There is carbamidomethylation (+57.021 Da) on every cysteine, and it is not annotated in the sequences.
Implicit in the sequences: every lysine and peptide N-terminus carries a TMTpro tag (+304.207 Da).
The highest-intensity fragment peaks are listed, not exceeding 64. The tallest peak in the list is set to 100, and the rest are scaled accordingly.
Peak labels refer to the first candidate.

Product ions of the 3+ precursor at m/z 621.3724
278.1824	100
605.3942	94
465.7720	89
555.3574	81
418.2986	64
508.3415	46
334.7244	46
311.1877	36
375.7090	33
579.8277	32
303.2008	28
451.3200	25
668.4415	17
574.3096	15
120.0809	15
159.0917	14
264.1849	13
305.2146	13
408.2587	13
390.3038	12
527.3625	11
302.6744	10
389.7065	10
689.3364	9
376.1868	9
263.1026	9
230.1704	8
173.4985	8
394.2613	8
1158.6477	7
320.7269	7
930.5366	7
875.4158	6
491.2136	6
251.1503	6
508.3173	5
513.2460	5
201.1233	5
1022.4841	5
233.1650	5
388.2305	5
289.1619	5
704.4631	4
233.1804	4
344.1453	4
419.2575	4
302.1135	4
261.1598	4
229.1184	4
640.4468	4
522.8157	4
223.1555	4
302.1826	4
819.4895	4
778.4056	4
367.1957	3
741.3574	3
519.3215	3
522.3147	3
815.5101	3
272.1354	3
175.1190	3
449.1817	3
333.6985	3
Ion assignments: 120.0809 F immonium; 201.1233 int DI-CO; 223.1555 int HL-CO; 229.1184 int DI; 233.1650 int LF-CO; 251.1503 int HL; 261.1598 int LF; 263.1026 int FD; 278.1824 b2^2+; 303.2008 y3^2+; 305.2146 intact tag; 334.7244 b3^2+; 344.1453 int DID; 376.1868 int LFD; 390.3038 a1; 408.2587 b4^2+; 418.2986 b1; 451.3200 y1; 465.7720 b5^2+; 491.2136 int FDID; 508.3415 y2; 513.2460 int HLFD; 522.3147 b6^2+; 527.3625 a2; 555.3574 b2; 579.8277 b7^2+; 605.3942 y3; 640.4468 a3; 668.4415 b3; 704.4631 y4; 815.5101 b4; 819.4895 y5; 930.5366 b5; 1158.6477 b7
Putative peptide: IHLFDIDVPGK (confident, 99%)
Calculated mass: 1861.0959 Da | Mass error: -0.3 ppm | Species: Rattus norvegicus | Residues the ladder does not order: none

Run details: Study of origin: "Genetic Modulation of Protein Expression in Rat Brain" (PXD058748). The sample was obtained from Rattus norvegicus. Conditions of this sample: material: whole brain. Protein digestion was performed with trypsin. The peptide ions were fragmented by HCD; the mass spectrometer was Orbitrap Fusion.